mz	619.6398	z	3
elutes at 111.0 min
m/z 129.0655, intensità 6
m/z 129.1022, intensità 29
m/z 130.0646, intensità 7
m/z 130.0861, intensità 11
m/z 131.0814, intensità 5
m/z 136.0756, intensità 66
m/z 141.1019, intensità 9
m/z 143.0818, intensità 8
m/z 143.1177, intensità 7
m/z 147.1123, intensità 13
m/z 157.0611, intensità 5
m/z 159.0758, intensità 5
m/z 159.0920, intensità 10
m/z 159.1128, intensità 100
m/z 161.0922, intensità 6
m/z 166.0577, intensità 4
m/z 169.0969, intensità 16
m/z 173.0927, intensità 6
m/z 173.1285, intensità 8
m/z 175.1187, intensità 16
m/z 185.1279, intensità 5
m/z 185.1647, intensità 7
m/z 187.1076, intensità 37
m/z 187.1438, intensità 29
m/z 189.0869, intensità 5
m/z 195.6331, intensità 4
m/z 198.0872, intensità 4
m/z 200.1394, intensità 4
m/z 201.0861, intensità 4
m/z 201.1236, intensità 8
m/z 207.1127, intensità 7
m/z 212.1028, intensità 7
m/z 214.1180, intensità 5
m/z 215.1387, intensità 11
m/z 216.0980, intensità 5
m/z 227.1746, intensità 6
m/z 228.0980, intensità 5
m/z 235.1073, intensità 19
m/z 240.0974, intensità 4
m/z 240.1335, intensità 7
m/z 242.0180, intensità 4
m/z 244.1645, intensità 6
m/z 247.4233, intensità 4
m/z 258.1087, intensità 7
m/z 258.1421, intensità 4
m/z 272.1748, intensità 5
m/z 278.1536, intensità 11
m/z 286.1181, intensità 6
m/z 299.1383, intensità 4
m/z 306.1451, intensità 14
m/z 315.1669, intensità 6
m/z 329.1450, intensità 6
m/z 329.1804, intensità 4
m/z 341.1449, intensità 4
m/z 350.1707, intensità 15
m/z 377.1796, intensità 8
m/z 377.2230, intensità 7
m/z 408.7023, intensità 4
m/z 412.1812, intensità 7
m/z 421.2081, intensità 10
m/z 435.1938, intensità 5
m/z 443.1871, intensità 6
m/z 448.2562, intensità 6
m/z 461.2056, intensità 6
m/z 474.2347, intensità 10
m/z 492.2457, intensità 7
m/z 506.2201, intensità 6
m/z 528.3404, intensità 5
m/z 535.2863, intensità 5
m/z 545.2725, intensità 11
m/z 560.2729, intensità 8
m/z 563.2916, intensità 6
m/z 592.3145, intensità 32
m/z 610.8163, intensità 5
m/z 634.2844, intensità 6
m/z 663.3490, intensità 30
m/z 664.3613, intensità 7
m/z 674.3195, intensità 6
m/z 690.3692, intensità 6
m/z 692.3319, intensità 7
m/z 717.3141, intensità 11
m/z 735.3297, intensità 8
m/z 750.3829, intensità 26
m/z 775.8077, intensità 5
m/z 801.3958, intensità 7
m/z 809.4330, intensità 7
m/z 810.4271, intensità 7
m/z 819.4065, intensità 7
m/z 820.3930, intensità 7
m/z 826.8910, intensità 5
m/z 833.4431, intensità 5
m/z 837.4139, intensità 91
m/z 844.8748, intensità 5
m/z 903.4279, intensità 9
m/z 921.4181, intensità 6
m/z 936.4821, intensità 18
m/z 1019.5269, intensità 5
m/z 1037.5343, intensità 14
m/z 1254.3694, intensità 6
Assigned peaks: 129.0655 = internal-AG, 129.1022 = y1-H2O, 130.0861 = y1-NH3, 131.0814 = internal-SA-CO, 136.0756 = Imm-Y, 143.0818 = internal-AA, 147.1123 = y1, 159.0758 = internal-SA, 159.1128 = a2, 169.0969 = b2-H2O, 173.0927 = internal-AE-CO, 173.1285 = internal-TV-CO, 187.1076 = b2, 198.0872 = internal-SAG-H2O, 201.0861 = internal-AE, 201.1236 = internal-TV, 207.1127 = internal-YA-CO, 214.1180 = internal-AAA, 216.0980 = internal-SAG, 235.1073 = internal-YA, 240.0974 = internal-EQ-H2O, 258.1087 = internal-EQ, 278.1536 = y2, 306.1451 = internal-YAA, 315.1669 = internal-GSAV, 329.1450 = internal-AEQ, 329.1804 = internal-QTV, 350.1707 = b3, 377.1796 = internal-YAAA, 377.2230 = y3, 421.2081 = b4, 448.2562 = y4, 474.2347 = b5-H2O, 492.2457 = b5, 535.2863 = y5, 545.2725 = b6-H2O, 563.2916 = b6, 592.3145 = y6, 663.3490 = y7, 674.3195 = b7-H2O, 692.3319 = b7, 750.3829 = y8, 819.4065 = y9-H2O, 820.3930 = b8, 826.8910 = y17-H2O(2+), 837.4139 = y9, 903.4279 = b9-H2O, 921.4181 = b9, 936.4821 = y10, 1019.5269 = y11-H2O, 1037.5343 = y11
Ranked matches:
  SVYAAAEQTVSSAGSAVMK | 0.99
Modifications: none | Molecular formula: C78H129N21O29S | Calculated monoisotopic mass: 1855.8986 Da | Backbone bonds with an ion: 17 of 18 | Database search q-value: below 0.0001 | Measured neutral mass: 1855.898 Da | Residues whose order the peaks leave open: S1-V2

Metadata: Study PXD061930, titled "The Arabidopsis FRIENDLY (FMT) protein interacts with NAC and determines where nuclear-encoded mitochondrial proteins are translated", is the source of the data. Taxonomy: Arabidopsis thaliana. The study asks which proteins are near the Arabidopsis FRIENDLY (FMT) protein during translation, using TurboID proximity labelling. Seedlings expressing Turbo-FMT or the Turbo-YFP control were labelled with biotin, with or without prior cycloheximide to block translation. Biotinylated proteins were purified and identified by LC-MS/MS. Experimental condition: material: seedlings; time: 8 days growth, 6 h biotin labelling; medium: liquid medium; extract: streptavidin-purified biotinylated proteins, on-bead trypsin digest. Digestion was done with trypsin. Source instrument: Q Exactive Plus.